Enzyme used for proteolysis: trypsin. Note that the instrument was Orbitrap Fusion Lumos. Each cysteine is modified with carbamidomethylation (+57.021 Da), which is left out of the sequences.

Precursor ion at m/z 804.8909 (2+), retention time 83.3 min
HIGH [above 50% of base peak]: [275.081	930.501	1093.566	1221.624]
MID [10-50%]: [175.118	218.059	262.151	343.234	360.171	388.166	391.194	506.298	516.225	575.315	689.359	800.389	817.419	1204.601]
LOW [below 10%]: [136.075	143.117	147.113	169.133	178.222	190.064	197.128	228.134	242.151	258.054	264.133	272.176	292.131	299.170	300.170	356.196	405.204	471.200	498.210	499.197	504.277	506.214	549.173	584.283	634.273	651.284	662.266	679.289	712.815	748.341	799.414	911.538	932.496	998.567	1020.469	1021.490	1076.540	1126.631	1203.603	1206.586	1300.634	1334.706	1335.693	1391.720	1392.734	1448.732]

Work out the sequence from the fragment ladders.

The precursor at m/z 804.8909, charge 2+, has a neutral mass of 1607.767 Da.

With water plus a proton (19.018) as the starting point, the y ladder from the C-terminus reads:
y1 175.118: +156.100 = R
y2 262.151: +87.033 = S
y3 391.194: +129.043 = E
y4 504.277: +113.083 = L/I
y5 575.315: +71.038 = A
y6 689.359: +114.044 = N
y7 817.419: +128.060 = Q
y8 930.501: +113.082 = L/I
y9 1093.566: +163.065 = Y
y10 1221.624: +128.058 = Q
y11 1334.706: +113.082 = L/I
y12 1391.720: +57.014 = G
Spacing between the final y ion and MH+: 217.05 = maybe C(+57.02) + G; order not shown

From a start of one proton (1.007), the b ions read from the N-terminal end:
b2 218.059: +217.052 = maybe C(+57.02) + G; order not shown
b3 275.081: +57.022 = G
b4 388.166: +113.085 = L/I
b5 516.225: +128.059 = Q
b6 679.289: +163.064 = Y

The steps fix [217.052 Da]GLQYLQNALESR, where a mass stands for residues that they leave open. I and L are not distinguished.

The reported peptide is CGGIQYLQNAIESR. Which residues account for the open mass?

- C(cam)G: calculated 217.052, observed 217.052
Total: 1607.773 Da calculated, 1607.767 Da from the precursor.

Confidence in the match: very high, 99%
Fragment matches: {"175.118": "y1", "262.151": "y2", "391.194": "y3", "504.277": "y4", "575.315": "y5", "689.359": "y6", "817.419": "y7", "930.501": "y8", "1093.566": "y9", "1221.624": "y10", "1334.706": "y11", "1391.720": "y12", "218.059": "b2", "275.081": "b3", "388.166": "b4", "516.225": "b5", "679.289": "b6", "799.414": "y7-H2O", "800.389": "y7-NH3", "1076.540": "y9-NH3", "1203.603": "y10-H2O", "1204.601": "y10-NH3", "498.210": "b5-H2O", "499.197": "b5-NH3", "662.266": "b6-NH3", "190.064": "a2", "360.171": "a4", "228.134": "internal-GGI", "242.151": "internal-IQ", "264.133": "internal-QY-CO", "292.131": "internal-QY", "299.170": "internal-GIQ", "356.196": "internal-LQN", "136.075": "Imm-Y", "1392.734": "y12 iso1"}